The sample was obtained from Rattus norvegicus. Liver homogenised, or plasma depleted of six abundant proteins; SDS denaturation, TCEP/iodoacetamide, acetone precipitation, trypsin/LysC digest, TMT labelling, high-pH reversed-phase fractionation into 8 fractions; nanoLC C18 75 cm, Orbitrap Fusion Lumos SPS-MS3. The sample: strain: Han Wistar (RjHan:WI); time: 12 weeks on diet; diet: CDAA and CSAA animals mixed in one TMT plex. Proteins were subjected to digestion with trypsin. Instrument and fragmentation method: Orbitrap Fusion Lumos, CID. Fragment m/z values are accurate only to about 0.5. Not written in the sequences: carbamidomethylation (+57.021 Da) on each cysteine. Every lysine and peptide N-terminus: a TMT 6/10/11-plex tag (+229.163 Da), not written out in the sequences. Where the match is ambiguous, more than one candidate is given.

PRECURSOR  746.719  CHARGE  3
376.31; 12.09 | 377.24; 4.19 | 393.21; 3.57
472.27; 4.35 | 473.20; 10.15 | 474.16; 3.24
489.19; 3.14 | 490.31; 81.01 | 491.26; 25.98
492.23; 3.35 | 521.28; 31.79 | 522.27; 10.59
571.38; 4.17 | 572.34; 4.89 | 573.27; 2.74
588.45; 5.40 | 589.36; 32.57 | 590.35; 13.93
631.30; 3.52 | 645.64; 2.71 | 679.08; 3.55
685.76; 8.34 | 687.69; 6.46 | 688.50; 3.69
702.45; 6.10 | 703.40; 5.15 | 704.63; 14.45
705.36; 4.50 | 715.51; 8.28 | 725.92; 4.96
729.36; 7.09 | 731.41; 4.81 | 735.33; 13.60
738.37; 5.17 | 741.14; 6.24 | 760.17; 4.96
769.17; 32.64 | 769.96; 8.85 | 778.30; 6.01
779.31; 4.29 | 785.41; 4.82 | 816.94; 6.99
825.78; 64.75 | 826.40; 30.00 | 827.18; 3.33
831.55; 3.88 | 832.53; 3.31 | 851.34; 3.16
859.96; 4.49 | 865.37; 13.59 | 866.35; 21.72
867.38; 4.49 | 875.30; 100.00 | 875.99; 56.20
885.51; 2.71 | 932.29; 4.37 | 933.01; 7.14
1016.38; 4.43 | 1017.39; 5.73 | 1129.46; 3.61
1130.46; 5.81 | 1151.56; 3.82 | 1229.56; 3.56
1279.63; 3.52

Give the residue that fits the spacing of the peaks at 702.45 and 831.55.
Measured gap 129.10 versus residue mass 129.04: a match to glutamate (E).

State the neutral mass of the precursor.
2237.135 Da, calculated as (m/z − 1.00728) × 3.

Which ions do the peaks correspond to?
y1: 376.31
y1 M+1: 377.24
b1: 393.21
y2-18: 472.27
y2-17: 473.20
y2-17 M+1: 474.16
y2: 490.31
y2 M+1: 491.26
b2: 521.28
b2 M+1: 522.27
y3-18: 571.38
y3-17: 572.34
y3: 589.36
y4: 702.45
b10^2: 704.63
b11^2: 769.17
b4: 778.30
b12^2: 825.78
y5: 831.55
b5: 865.37
b13-18^2 or b13-17^2: 866.35
b13^2: 875.30

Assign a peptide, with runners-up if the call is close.
- YQPCSPSTQEELVNK	99%